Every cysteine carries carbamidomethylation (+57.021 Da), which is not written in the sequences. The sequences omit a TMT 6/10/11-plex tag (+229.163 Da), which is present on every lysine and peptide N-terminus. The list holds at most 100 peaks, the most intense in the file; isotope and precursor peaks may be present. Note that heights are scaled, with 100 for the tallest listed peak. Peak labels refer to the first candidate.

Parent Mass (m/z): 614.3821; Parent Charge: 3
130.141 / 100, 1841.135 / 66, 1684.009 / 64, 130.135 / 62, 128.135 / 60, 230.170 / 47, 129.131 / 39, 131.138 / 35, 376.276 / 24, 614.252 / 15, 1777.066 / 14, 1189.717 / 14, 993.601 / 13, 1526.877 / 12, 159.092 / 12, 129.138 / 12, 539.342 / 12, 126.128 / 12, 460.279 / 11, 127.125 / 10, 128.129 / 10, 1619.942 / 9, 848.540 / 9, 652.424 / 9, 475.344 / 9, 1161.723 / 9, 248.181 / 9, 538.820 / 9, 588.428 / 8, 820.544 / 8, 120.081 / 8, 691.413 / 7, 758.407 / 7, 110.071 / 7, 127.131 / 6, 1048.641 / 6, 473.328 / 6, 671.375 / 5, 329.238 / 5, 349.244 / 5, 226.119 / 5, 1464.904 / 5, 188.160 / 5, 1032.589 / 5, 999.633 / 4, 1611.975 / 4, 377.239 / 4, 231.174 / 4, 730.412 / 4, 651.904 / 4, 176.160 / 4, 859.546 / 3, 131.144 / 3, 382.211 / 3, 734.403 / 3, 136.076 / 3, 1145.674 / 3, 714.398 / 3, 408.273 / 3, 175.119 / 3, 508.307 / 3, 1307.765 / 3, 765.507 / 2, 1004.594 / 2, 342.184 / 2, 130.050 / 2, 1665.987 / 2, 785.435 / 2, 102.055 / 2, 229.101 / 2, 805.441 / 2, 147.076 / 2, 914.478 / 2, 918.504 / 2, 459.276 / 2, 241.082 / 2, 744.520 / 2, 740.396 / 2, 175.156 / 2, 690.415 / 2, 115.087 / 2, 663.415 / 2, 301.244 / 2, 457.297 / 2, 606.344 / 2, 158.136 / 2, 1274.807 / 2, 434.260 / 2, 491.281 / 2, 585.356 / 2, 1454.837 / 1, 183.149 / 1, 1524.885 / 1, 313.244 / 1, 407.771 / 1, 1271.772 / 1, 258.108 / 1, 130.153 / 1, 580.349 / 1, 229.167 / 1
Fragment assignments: y1 at 376.276, y2 at 539.342, y3 at 652.424, y4 at 765.507, y6 at 993.601, y9 at 1464.904, b1 at 377.239, b2 at 434.260, b3 at 491.281, b4 at 848.540, b6^2 at 538.820, b7 at 1189.717, b8^2 at 651.904, a1 at 349.244, a4 at 820.544, a7 at 1161.723, prec at 1841.135, internal PMI at 342.184, immonium F at 120.081, immonium Y at 136.076, cleaved tag at 230.170, reporter ion at 126.128, reporter ion at 127.125, reporter ion at 127.131, reporter ion at 128.129, reporter ion at 128.135, reporter ion at 129.131, reporter ion at 129.138, reporter ion at 130.135, reporter ion at 130.141, reporter ion at 131.138, reporter ion at 131.144, cleaved tag isotope at 231.174
Best match: FGGKPMIIYK
Probability correct: 99%
Could also be: none
PTMs: only the fixed ones
Elemental formula: C80[13C]12H148N15[15N]3O18S
Explained intensity: 65%
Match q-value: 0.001
Precursor neutral mass: 1840.124 Da
Specificity: one end was not made by the enzyme

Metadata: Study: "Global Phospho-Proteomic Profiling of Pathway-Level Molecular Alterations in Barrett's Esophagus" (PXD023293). The sample was obtained from Homo sapiens. The protease here was trypsin. MS used: Q Exactive HF-X. Fragment m/z values are singly charged equivalents where a charge could be assigned, and as recorded otherwise.